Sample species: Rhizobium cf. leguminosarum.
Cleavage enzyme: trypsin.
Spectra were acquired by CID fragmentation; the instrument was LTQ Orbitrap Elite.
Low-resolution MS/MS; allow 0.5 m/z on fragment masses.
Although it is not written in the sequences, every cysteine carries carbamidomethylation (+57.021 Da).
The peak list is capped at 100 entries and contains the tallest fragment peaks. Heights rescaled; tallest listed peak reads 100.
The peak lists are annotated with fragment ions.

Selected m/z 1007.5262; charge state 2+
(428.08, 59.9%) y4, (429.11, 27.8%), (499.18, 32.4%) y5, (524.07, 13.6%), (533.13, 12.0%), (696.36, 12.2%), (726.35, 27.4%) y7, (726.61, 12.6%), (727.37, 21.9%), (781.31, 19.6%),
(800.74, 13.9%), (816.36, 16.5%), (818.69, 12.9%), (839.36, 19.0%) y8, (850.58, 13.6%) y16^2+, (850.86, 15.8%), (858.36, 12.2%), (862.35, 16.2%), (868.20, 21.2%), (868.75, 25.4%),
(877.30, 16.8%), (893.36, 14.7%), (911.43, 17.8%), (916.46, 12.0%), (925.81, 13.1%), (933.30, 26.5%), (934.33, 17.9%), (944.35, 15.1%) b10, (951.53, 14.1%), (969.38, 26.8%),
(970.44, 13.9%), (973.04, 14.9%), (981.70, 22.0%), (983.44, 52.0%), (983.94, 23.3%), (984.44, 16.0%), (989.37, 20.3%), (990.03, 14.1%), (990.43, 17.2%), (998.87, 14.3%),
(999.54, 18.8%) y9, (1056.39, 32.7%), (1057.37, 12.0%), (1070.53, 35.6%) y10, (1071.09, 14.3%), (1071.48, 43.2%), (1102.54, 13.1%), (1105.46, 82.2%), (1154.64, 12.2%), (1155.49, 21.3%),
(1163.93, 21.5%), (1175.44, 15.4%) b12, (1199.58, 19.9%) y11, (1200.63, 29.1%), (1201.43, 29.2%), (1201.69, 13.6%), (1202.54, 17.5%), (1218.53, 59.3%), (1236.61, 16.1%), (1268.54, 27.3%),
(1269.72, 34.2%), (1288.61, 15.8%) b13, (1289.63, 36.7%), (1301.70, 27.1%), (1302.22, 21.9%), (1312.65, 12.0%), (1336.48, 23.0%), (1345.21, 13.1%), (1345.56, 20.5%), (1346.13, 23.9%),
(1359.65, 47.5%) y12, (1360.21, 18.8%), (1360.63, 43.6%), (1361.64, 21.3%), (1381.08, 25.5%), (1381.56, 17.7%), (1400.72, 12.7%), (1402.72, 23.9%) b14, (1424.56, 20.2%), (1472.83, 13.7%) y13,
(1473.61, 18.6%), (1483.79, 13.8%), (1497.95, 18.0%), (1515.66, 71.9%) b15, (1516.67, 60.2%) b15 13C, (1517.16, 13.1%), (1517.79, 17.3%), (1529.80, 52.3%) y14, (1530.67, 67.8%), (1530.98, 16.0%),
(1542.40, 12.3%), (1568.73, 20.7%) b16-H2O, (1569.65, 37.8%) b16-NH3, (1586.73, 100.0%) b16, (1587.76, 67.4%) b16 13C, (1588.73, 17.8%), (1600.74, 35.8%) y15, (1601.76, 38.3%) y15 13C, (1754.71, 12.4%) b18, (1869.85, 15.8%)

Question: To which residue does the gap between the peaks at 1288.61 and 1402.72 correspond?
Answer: gap=114.11; residue=asparagine (N); residue mass=114.04

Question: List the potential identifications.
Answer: SVGAVAGLCEACINIAPALK
Match confidence: 0.99
Not ruled out: none

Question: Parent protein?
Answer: Malate dehydrogenase (mdh, B5ZSS0, Rhizobium leguminosarum), residues 301 to 320.

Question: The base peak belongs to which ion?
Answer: m/z 1586.73 is assigned as b16, that is, the first 16 residues (SVGAVAGLCEACINIA), charge 1+.